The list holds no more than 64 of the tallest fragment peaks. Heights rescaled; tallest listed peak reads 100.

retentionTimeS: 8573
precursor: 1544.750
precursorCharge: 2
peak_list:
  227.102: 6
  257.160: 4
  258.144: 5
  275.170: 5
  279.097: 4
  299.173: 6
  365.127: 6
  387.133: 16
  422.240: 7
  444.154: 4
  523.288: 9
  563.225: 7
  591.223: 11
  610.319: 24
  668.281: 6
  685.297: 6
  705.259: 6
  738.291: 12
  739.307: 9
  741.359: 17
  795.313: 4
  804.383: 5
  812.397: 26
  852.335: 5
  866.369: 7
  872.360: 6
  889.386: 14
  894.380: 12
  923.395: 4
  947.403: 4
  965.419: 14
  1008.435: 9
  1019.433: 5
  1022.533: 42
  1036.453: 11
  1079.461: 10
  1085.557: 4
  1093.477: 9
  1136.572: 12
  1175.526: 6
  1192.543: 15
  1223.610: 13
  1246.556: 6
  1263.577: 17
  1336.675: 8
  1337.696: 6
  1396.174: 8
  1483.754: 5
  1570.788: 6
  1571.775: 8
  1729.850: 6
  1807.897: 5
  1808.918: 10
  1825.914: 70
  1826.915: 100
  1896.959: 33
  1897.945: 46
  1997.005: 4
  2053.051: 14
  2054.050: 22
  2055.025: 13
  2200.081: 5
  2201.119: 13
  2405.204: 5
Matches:
- AINPEC[+57.0215]GFFGVAPGTSFLSNPIAMSTFQK: 99%
Chemical formula: C140H210N34O41S2
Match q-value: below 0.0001
Protein match: phosphoenolpyruvate carboxykinase (GTP) (NEMVEDRAFT_v1g166171, A7S417)
Protein positions: 321-349
Species: Nematostella vectensis
Measured neutral mass: 3087.485 Da
Peak identities: internal PE 227.102, y2-H2O 257.160, y2-NH3 258.144, y2 275.170, b3 299.173, internal C[+57.0215]GF 365.127, internal PEC[+57.0215] 387.133, y3 422.240, internal PEC[+57.0215]G 444.154, y4 523.288, internal PEC[+57.0215]GF 591.223, y5 610.319, b6 685.297, internal PEC[+57.0215]GFF 738.291, y6 741.359, y7 812.397, b8-NH3 872.360, b8 889.386, b9-NH3 1019.433, y9 1022.533, b9 1036.453, b10 1093.477, y10 1136.572, b11-NH3 1175.526, b11 1192.543, y11 1223.610, b12-NH3 1246.556, b12 1263.577, y12 1336.675, y13 1483.754, y14 1570.788, y17-H2O 1807.897, y17 1825.914, y17 M+1 1826.915, y18 1896.959, y20 2053.051, y20 M+1 2054.050, y21 2200.081

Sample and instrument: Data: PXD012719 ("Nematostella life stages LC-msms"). This sample is of Nematostella vectensis origin. The digesting enzyme was trypsin. Fragment spectra were generated by HCD and measured on Q Exactive.